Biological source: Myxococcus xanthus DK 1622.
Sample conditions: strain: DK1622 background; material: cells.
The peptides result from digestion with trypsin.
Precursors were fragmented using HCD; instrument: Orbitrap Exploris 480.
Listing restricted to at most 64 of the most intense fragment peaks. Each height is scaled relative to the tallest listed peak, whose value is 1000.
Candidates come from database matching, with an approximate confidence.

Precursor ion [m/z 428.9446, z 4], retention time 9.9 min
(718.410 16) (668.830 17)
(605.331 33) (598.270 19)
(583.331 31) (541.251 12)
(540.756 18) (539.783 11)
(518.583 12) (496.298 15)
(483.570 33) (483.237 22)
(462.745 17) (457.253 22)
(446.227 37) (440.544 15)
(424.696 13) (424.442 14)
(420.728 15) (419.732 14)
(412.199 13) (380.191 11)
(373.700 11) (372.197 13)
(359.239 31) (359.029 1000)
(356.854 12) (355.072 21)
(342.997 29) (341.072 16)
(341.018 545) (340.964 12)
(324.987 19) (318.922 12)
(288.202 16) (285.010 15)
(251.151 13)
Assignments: y(2) +LR 288.20, y(3) +A 359.24, y(4) +H 496.30, y(5) +S 583.33, y(9)++ 539.78, y(12)++ +GNS 668.83, y(12)+++ 446.23, p-H2O++++ 424.44, p-H2O++++ isotope 424.70
Top candidate: C[+57.0215]SEGNSHQMVSHALR
Probability: 90%
Next best: none
Modifications: carbamidomethylation on C1; Elemental formula: C67H109N25O24S2; Theoretical neutral mass: 1711.7519 Da; Mass error: -1.5 ppm; Share of listed intensity explained: 8%; Cleavages seen: 6 of 14; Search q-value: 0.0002; Protein match: Lipoxygenase family protein (MXAN_1744, Q1DBH9); Neutral mass: 1711.749 Da; Order taken from the database: C1-E3, G4-S6, H7-V10, L14-R15